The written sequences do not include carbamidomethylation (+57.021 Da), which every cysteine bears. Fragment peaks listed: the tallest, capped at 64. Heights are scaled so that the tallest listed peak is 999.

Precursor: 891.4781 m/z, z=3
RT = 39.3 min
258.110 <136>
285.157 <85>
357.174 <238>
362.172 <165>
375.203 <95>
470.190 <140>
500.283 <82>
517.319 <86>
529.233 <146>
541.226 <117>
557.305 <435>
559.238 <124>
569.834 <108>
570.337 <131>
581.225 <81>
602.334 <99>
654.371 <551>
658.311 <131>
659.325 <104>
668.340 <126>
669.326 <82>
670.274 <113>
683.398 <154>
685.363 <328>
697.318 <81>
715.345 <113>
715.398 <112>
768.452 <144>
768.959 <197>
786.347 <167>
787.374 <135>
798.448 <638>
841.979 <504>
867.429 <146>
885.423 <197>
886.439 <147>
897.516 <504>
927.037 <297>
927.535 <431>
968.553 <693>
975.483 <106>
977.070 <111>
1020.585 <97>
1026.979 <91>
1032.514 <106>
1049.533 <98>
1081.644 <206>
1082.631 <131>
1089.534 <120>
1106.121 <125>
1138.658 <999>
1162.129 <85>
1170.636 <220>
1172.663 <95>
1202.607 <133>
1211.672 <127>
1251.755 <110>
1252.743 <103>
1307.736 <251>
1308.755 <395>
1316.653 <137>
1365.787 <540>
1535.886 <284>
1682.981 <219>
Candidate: EGDSVAVFGLGGIGLAVIQGAQMAKAGR
Est. probability: 30%
Alternatives: something unlisted (70%)
Neutral mass: 2671.412 Da
Peak assignments: {"b5-H2O+": 470.190, "b6-H2O+": 541.226, "y11-NH3++": 557.305, "b6+": 559.238, "b7+": 658.311, "b8-H2O+": 787.374, "y19-NH3++": 897.516, "b10+": 975.483, "b11+": 1032.514, "b12+": 1089.534, "b13+": 1202.607}

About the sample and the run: The sample is from Myxococcus xanthus. Recorded for this sample: material: cells; treatment: biotin 100 µM and cephalexin 35 µg/ml; time: 4 h; medium: 1% CTT liquid medium; extract: streptavidin enrichment of biotinylated proteins, on-bead tryptic digest. Cleaved with trypsin. MS/MS on Orbitrap Exploris 480, fragmentation by HCD.